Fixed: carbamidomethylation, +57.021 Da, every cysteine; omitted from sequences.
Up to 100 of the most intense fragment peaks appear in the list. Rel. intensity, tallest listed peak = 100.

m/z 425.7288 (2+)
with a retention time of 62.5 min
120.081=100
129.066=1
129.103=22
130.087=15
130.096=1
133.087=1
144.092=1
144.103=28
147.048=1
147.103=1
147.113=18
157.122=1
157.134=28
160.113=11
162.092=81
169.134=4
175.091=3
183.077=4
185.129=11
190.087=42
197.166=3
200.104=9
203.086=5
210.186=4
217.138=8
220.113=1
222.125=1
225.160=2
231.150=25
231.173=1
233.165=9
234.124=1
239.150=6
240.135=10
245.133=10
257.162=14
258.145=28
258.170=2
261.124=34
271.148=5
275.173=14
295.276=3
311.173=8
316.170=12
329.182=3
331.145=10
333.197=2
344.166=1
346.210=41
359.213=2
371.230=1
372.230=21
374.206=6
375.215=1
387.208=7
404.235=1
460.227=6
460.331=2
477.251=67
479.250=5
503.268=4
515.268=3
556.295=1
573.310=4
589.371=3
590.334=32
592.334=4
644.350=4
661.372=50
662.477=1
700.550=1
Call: [Acetyl]-FALMAQK
Reliability: confident, 99%
Modifications: acetylation on the N-terminus | Monoisotopic mass: 849.4419 Da | Error: +1.4 ppm | Share of listed intensity explained: 78% | Bonds covered: 6 of 6 | Protein match: Complex I assembly factor ACAD9, mitochondrial (ACAD9, Q9H845) | Location: 346-352 | Organism: Homo sapiens | Measured neutral mass: 849.443 Da | Order not shown by the fragments: none
Marked peaks: Imm-F at 120.081 | y1-18 at 129.103 | y1-17 at 130.087 | y1 at 147.113 | int AL-28 at 157.134 | a1 at 162.092 | int MA-28 at 175.091 | int AL at 185.129 | b1 at 190.087 | int AQ at 200.104 | int MA at 203.086 | int LM-28 at 217.138 | int LM at 245.133 | y2-18 at 257.162 | y2-17 at 258.145 | b2 at 261.124 | y2 at 275.173 | int ALM at 316.170 | y3-17 at 329.182 | int MAQ at 331.145 | y3 at 346.210 | b3 at 374.206 | int ALMA at 387.208 | y4-17 at 460.227 | y4 at 477.251 | y5-17 at 573.310 | y5 at 590.334 | y6-17 at 644.350 | y6 at 661.372

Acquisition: Sample from Homo sapiens. Proteins were proteolysed with trypsin. Frag. method: HCD.